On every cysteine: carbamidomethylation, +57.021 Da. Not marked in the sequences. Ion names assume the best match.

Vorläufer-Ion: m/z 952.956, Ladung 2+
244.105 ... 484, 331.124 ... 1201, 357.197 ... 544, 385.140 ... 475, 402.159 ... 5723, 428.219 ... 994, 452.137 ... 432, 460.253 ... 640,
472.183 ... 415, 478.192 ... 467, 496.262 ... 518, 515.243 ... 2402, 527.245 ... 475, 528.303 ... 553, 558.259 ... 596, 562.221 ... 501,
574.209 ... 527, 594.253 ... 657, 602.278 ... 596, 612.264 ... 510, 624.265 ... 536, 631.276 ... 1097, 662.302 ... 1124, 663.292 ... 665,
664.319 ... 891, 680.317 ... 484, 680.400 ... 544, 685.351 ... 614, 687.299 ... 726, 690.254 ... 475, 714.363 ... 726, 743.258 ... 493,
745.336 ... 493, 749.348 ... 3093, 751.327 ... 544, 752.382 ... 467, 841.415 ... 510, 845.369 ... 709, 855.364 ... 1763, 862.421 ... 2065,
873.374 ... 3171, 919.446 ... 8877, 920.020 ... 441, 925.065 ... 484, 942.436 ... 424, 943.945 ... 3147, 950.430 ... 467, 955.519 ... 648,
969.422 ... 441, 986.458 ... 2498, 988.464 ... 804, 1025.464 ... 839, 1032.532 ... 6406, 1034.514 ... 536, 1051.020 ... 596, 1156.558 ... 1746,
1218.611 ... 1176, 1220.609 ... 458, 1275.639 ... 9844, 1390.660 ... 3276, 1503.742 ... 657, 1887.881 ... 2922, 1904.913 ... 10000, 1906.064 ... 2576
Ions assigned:
460.25,y4
662.30,y6 +SD
749.35,y7 +S
862.42,y8 +L
919.45,y9 +G
1032.53,y10 +L
1218.61,y11 +W
1275.64,y12 +G
1390.66,y13 +D
1503.74,y14 +L
752.38,y14^2
331.12,b3 +SDQ
402.16,b4 +A
515.24,b5 +L
687.30,b7 +DG
873.37,b8 +W
986.46,b9 +L
1156.56,b11 +GL
558.26,y5-NH3
385.14,b4-NH3
612.26,b6-H2O
855.36,b8-H2O
969.42,b9-NH3
1025.46,b10-H2O
943.95,precursor-H2O^2
Match: SDQALDGWLGLSSDDGIR (0.99)
Calculated monoisotopic mass: 1903.8912 Da
Intensity explained: 63%
Bonds covered: 11 of 17
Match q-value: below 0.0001
Protein match: Glycoside hydrolase family 3 (BKM63_11315, A0A1J7BU29)
Protein positions: 548-565
Protein's organism: Flavobacterium johnsoniae
Precursor neutral mass: 1903.897 Da

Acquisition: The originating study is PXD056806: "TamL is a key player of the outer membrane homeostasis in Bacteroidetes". The sample was obtained from Flavobacterium johnsoniae. The digest was prepared with trypsin. Instrument used: timsTOF Pro.